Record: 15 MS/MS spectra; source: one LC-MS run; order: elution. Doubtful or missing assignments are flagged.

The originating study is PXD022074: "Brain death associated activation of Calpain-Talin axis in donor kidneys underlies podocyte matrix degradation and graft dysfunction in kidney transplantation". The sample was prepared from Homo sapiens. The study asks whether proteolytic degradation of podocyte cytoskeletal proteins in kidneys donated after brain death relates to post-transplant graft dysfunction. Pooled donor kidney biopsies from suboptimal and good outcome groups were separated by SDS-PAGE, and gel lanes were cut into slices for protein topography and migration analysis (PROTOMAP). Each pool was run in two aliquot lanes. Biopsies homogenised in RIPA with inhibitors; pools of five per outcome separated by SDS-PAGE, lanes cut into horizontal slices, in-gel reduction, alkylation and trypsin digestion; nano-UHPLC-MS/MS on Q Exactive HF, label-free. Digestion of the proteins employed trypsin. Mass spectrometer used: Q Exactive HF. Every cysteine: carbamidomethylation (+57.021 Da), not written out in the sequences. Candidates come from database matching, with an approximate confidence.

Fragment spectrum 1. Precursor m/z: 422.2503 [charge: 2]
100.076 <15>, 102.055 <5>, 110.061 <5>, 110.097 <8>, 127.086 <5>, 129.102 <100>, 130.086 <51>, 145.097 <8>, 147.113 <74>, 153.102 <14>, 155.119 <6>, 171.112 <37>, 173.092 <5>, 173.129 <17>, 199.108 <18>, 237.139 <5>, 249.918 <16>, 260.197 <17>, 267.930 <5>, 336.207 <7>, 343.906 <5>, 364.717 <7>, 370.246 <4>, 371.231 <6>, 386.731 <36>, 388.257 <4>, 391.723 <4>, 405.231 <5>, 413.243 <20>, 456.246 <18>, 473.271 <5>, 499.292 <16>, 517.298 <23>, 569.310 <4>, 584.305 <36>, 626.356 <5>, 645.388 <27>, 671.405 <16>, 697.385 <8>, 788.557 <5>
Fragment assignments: -
Rank 1: unidentified

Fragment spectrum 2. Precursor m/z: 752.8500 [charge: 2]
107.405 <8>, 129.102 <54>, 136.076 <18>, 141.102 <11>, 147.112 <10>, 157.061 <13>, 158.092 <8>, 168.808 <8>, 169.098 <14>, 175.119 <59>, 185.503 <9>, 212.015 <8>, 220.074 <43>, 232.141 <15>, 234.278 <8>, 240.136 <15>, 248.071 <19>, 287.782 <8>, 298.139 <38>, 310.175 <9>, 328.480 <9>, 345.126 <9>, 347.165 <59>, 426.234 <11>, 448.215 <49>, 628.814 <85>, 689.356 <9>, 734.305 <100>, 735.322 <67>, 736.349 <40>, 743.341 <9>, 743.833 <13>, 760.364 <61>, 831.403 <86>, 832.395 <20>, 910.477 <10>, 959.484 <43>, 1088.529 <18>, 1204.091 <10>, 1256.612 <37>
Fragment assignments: 141.102 internal PA-28 | 158.092 y(1)-17 | 169.098 internal PA | 175.119 y(1) | 220.074 a(2) | 248.071 b(2) | 298.139 internal PAE | 345.126 b(3) | 347.165 y(3) | 426.234 internal PAEK | 628.814 y(12)^2+ | 743.341 prec-18^2+ | 743.833 prec-17^2+ | 760.364 y(7) | 831.403 y(8) | 959.484 y(9) | 1088.529 y(10) | 1256.612 y(12)
Rank 1: CSPAEKAGLQDGDR via the M+1 peak - near certain, 99%
Intensity explained: 56% | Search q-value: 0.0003 | Protein match: Na(+)/H(+) exchange regulatory cofactor NHE-RF3 (PDZK1, Q5T2W1) | Location: 41-54

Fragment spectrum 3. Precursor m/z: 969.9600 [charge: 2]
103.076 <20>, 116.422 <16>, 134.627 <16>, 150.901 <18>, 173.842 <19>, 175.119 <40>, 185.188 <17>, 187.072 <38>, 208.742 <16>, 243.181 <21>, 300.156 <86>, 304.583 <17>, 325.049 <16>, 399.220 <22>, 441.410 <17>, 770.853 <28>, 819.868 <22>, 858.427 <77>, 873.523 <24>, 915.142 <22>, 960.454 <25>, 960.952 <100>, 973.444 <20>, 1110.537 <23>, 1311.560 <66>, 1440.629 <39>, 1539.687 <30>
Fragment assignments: 175.119 y(1) | 187.072 b(2) | 300.156 b(3) | 399.220 b(4) | 858.427 y(7) | 960.454 prec-18^2+ | 960.952 prec-17^2+ | 973.444 y(8) | 1440.629 y(12) | 1539.687 y(13)
Rank 1: EGIVVESNHDSHMAKER via the M+1 peak - near certain, 99%
Intensity explained: 56% | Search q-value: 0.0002 | Protein match: Na(+)/H(+) exchange regulatory cofactor NHE-RF3 (PDZK1, Q5T2W1) | Location: 486-502

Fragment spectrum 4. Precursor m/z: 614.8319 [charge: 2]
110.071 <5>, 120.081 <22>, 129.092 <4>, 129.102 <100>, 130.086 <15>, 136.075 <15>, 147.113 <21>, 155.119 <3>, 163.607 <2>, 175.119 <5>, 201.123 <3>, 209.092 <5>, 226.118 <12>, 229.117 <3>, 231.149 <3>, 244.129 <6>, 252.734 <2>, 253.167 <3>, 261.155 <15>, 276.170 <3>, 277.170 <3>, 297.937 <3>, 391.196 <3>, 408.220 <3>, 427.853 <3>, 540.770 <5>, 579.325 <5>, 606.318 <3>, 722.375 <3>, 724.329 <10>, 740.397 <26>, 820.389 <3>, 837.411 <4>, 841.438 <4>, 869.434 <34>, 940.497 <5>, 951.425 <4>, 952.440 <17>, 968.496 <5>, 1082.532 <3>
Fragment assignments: 129.102 y(1)-18 | 130.086 y(1)-17 | 147.113 y(1) | 244.129 y(2)-17 | 261.155 y(2) | 606.318 prec-17^2+ | 722.375 b(6)-18 | 740.397 b(6) | 841.438 a(7) | 869.434 b(7) | 968.496 b(8) | 1082.532 b(9)
Rank 1: (ac)-LRAELDEVNK - long shot, 30%; else something else - likely, 70%

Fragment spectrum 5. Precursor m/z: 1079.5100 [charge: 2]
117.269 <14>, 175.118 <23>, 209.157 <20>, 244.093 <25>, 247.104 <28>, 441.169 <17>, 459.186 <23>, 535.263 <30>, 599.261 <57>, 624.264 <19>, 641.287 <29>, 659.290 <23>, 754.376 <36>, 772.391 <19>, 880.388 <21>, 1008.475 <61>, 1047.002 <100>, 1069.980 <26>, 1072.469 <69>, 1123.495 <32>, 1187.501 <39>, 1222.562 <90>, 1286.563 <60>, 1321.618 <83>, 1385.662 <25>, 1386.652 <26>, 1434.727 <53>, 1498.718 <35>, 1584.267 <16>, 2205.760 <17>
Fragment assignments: 175.118 y(1) | 244.093 internal DQ | 441.169 b(5)-18 | 459.186 b(5) | 535.263 y(4)-64 | 599.261 y(4) | 641.287 b(7)-18 | 659.290 b(7) | 754.376 b(8)-18 | 772.391 b(8) | 1008.475 y(8)-64 | 1072.469 y(8) | 1123.495 y(9)-64 | 1187.501 y(9) | 1222.562 y(10)-64 | 1286.563 y(10) | 1385.662 y(11) | 1434.727 y(12)-64 | 1498.718 y(12)
Rank 1: GGDQTSLLVVDKETDNM(ox)YR via the M+1 peak - very likely, 90%
Intensity explained: 67% | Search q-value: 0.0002

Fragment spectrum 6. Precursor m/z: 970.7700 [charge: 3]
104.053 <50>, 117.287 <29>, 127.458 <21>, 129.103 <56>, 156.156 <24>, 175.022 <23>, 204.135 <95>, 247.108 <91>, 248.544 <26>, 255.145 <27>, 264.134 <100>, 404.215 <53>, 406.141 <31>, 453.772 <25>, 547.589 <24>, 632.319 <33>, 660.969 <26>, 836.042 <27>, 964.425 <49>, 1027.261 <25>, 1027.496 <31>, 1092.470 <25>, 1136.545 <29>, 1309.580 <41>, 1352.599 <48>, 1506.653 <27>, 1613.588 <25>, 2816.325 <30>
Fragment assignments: 104.053 immonium M | 129.103 y(1)-18 | 204.135 y(2) | 264.134 a(2) | 404.215 y(4) | 406.141 b(3)-17 | 632.319 y(6) | 964.425 prec-17^3+ | 1352.599 y(12)
Rank 1: QYMEEENYDKIISECSKEIDAEGK via the M+2 peak - long shot, 35%; else QYMEEEN(deam)YDKIISECSKEIDAEGK via the M+1 peak - long shot, 25%; else something else - toss-up, 40%
Deamidation and a 13C precursor both add about 1 Da.

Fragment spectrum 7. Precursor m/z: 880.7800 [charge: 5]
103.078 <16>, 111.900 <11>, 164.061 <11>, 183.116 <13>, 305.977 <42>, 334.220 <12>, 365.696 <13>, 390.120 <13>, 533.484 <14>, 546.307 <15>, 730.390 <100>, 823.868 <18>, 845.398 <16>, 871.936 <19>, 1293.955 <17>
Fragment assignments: 365.696 y(7)^2+ | 546.307 y(5) | 730.390 y(7) | 845.398 y(8)
Rank 1: QYDEDGHTSEEKEGDATKDSLDDLFPNEEEEDPSNGLSR via the M+2 peak - toss-up, 50%; else QYDEDGHTSEEKEGDATKDSLDDLFPN(deam)EEEEDPSNGLSR via the M+1 peak - long shot, 5%; else something else - toss-up, 45%
Deamidation and a 13C precursor both add about 1 Da.

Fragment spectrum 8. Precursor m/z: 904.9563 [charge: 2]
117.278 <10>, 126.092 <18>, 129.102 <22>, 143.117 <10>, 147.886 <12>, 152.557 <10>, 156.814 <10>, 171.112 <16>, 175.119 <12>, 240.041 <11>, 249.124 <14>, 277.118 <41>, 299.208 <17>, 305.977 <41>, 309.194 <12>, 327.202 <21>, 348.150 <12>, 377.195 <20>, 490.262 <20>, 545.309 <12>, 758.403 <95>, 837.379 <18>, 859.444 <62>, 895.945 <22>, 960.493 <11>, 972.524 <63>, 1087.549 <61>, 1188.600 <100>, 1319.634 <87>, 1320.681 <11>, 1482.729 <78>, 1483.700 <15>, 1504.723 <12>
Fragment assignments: 143.117 a(1) | 171.112 b(1) | 175.119 y(1) | 299.208 a(3) | 309.194 b(3)-18 | 327.202 b(3) | 377.195 y(3) | 490.262 b(4) | 758.403 y(7) | 837.379 b(7) | 859.444 y(8) | 895.945 prec-18^2+ | 972.524 y(9) | 1087.549 y(10) | 1188.600 y(11) | 1319.634 y(12)
Rank 1: (ac)-KGVYMTDITPQGVAMR - likely, 75%; else something else - long shot, 25%

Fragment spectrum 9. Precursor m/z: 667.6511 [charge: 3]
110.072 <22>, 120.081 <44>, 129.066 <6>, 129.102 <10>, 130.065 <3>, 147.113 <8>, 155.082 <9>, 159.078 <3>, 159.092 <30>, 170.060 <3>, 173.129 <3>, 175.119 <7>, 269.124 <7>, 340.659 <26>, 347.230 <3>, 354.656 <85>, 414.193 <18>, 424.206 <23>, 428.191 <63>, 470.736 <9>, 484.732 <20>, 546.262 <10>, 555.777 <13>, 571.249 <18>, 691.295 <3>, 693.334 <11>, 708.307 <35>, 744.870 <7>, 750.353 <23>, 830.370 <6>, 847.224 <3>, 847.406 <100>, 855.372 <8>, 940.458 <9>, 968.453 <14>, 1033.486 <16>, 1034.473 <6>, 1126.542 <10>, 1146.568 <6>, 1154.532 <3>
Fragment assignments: 110.072 immonium H | 120.081 immonium F | 129.066 internal AG | 155.082 internal PG | 159.092 immonium W | 175.119 y(1) | 354.656 b(6)^2+ | 424.206 y(8)^2+ | 428.191 b(7)^2+ | 484.732 b(8)^2+ | 546.262 y(5) | 571.249 b(5) | 693.334 y(6) | 708.307 b(6) | 750.353 y(7) | 847.406 y(8) | 855.372 b(7) | 940.458 a(8) | 968.453 b(8) | 1033.486 y(9) | 1126.542 a(9) | 1146.568 y(10) | 1154.532 b(9)
Rank 1: (ac)-RDEAGHFLWPGFGENAR - likely, 65%; else something else - long shot, 35%

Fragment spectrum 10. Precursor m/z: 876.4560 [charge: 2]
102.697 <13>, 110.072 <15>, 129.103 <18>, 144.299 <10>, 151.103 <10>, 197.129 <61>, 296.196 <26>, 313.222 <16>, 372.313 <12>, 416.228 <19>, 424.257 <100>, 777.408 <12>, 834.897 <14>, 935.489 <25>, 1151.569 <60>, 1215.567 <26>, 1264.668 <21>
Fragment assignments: 197.129 b(2) | 296.196 b(3) | 416.228 y(4)-64 | 424.257 b(4) | 935.489 y(9)-64 | 1151.569 y(11)-64 | 1215.567 y(11)
Rank 1: (+26)-IGVQLTDSAYVVASM(ox)R - toss-up, 40%; else something else - toss-up, 60%

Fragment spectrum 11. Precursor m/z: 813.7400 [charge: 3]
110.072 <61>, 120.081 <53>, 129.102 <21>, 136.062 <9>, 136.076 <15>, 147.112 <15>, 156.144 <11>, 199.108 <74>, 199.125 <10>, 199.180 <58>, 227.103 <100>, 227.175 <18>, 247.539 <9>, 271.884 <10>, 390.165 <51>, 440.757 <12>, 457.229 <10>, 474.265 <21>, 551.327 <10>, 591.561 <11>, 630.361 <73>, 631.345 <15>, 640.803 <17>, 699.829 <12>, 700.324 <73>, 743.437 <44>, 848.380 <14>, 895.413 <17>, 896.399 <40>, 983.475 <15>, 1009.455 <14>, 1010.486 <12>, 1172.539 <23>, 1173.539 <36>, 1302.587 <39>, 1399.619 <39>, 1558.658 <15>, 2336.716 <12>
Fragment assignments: 110.072 immonium H | 120.081 immonium F | 440.757 y(8)^2+ | 474.265 y(4) | 630.361 y(6) | 640.803 b(11)^2+ | 743.437 y(7) | 848.380 b(14)^2+ | 896.399 b(15)-17^2+
Rank 1: SSIREFLCSEAMFHLGVPTTR via the M+1 peak - very likely, 90%
Intensity explained: 31% | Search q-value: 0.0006 | Protein match: Protein adenylyltransferase SelO, mitochondrial (SELENOO, Q9BVL4) | Location: 195-215

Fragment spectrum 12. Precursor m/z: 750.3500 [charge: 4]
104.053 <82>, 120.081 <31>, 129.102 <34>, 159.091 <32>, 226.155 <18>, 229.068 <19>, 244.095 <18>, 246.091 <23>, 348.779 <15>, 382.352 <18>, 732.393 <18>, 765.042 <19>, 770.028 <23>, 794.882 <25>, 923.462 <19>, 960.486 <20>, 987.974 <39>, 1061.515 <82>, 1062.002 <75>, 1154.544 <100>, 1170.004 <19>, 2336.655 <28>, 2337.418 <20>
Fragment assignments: 104.053 immonium M | 120.081 immonium F | 159.091 immonium W | 229.068 b(2)-17 | 246.091 b(2) | 770.028 y(17)^3+ | 794.882 y(12)^2+ | 923.462 y(14)^2+ | 987.974 y(15)^2+ | 1061.515 y(16)^2+ | 1154.544 y(17)^2+
Rank 1: MNESDIWFEEKLQEVECEEQRLR via the M+1 peak - very likely, 90%
Intensity explained: 61% | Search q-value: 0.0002 | Protein match: Sorting nexin-1 (SNX1, Q13596) | Location: 302-324

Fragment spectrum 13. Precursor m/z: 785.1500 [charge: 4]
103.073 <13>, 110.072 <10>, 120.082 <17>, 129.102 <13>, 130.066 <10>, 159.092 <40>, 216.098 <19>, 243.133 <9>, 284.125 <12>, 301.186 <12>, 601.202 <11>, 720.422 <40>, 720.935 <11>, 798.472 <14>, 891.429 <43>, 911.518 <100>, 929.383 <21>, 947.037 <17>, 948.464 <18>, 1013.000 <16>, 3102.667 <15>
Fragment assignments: 120.082 immonium F | 129.102 y(1)-18 | 159.092 immonium W | 284.125 internal DPA | 720.422 y(13)^2+ | 798.472 y(15)^2+ | 911.518 y(17)^2+ | 929.383 b(8) | 947.037 y(18)^2+
Rank 1: QCPIM(ox)DPAWEAPEGVPIDAIIFGGRRPK via the M+1 peak - toss-up, 50%; else QCPIMDPAW(ox)EAPEGVPIDAIIFGGRRPK via the M+1 peak - long shot, 5%; else something else - toss-up, 45%
The doubt is over which residue is modified.

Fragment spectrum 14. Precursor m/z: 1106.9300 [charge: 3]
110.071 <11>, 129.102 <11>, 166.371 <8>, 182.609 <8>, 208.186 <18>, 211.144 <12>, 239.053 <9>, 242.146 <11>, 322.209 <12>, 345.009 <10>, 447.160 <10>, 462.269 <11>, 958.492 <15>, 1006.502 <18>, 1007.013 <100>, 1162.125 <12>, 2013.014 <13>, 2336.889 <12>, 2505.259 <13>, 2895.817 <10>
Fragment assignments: 110.071 immonium H | 1007.013 b(18)^2+ | 1162.125 y(21)^2+ | 2013.014 b(18)
Rank 1: GEVQRVQVVPESDVVEVYLHPGAVVFGRPR via the M+1 peak - toss-up, 55%; else something else - toss-up, 45%

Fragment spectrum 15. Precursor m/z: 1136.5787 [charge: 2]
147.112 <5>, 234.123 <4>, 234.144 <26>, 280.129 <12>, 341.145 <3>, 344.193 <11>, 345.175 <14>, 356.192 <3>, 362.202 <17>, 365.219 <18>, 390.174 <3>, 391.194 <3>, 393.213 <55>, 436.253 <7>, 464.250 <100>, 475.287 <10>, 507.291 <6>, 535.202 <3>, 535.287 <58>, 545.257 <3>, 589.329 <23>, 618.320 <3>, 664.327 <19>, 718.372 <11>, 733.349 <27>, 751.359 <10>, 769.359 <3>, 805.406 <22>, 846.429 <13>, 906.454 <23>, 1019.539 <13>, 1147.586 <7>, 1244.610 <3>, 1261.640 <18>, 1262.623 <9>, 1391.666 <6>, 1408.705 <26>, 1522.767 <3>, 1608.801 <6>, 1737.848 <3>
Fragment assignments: -
Rank 1: no reliable match